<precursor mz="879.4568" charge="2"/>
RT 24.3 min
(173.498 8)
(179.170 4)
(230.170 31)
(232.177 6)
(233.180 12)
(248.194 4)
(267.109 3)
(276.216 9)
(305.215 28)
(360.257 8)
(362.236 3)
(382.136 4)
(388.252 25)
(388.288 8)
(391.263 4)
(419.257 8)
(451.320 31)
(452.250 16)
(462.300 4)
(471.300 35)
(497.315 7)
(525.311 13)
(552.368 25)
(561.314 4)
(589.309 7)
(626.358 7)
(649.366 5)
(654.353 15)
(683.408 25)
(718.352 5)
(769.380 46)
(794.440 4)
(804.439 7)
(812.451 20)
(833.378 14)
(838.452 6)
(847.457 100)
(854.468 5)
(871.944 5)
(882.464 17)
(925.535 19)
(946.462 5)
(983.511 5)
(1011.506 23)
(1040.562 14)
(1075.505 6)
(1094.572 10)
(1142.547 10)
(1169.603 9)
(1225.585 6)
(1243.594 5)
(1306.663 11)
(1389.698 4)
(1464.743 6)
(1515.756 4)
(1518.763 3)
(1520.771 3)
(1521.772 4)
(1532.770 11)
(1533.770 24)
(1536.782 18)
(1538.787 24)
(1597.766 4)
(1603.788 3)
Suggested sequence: (+304.21)-M(+15.99)HEDIEMTK(+304.21)
How sure: confident
Intensity explained: 58%
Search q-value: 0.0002
Measured neutral mass: 1756.899 Da
Residues whose order the peaks leave open: none
Peak labels:
m/z 451.320: y1
m/z 552.368: y2
m/z 683.408: y3
m/z 812.451: y4
m/z 925.535: y5
m/z 1040.562: y6
m/z 1169.603: y7
m/z 1306.663: y8
m/z 452.250: b1
m/z 589.309: b2
m/z 718.352: b3
m/z 833.378: b4
m/z 946.462: b5
m/z 1075.505: b6
m/z 794.440: y4-18
m/z 525.311: b2-64
m/z 654.353: b3-64
m/z 769.380: b4-64
m/z 882.464: b5-64
m/z 1011.506: b6-64
m/z 1142.547: b7-64
m/z 1243.594: b8-64
m/z 561.314: a2
m/z 847.457: precursor-64(2+)
m/z 382.136: int. HED
m/z 305.215: intact tag

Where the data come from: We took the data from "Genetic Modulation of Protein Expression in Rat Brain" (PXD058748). Species sampled: Rattus norvegicus. Protease for the digest: trypsin. The peptide ions were fragmented by HCD; the mass spectrometer was Orbitrap Fusion.